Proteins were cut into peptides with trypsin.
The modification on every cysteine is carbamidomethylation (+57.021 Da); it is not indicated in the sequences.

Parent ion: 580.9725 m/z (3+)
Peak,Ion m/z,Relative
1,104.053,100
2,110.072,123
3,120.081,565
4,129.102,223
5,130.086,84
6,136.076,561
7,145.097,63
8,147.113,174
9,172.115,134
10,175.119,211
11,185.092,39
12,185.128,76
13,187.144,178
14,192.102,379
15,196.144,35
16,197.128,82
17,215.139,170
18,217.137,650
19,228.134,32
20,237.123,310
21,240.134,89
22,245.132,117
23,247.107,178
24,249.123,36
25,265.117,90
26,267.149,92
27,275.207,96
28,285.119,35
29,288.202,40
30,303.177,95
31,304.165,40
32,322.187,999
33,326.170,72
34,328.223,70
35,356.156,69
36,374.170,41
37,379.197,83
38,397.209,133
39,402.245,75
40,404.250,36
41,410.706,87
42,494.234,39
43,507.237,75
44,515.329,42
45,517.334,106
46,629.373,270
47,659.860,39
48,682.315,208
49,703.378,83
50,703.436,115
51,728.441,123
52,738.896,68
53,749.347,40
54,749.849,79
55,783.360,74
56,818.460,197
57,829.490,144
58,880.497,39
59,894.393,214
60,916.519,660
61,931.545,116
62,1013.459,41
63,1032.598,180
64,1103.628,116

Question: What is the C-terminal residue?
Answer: K, that is, lysine.

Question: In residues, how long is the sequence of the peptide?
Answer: The peptide is 17 residues long.

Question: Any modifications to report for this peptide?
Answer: No modification to report.

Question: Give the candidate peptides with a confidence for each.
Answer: YTASGGTATLDSVIEKK, 99%

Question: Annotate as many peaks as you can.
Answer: [(129.10, "y1-18"), (130.09, "y1-17"), (136.08, "imm. Y"), (147.11, "y1"), (237.12, "a2"), (247.11, "b2-18"), (265.12, "b2"), (275.21, "y2"), (404.25, "y3"), (517.33, "y4"), (659.86, "y13(2+)"), (703.38, "y14(2+)"), (703.44, "y6"), (738.90, "y15(2+)"), (818.46, "y7"), (931.55, "y8"), (1032.60, "y9"), (1103.63, "y10")]

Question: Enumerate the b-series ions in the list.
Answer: b2.

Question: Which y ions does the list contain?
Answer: y1, y2, y3, y4, y6, y7, y8, y9, y10, y13, y14 and y15.

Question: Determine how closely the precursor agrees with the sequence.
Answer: The calculated m/z equals 580.9720; accordingly, the error equals +0.9 ppm.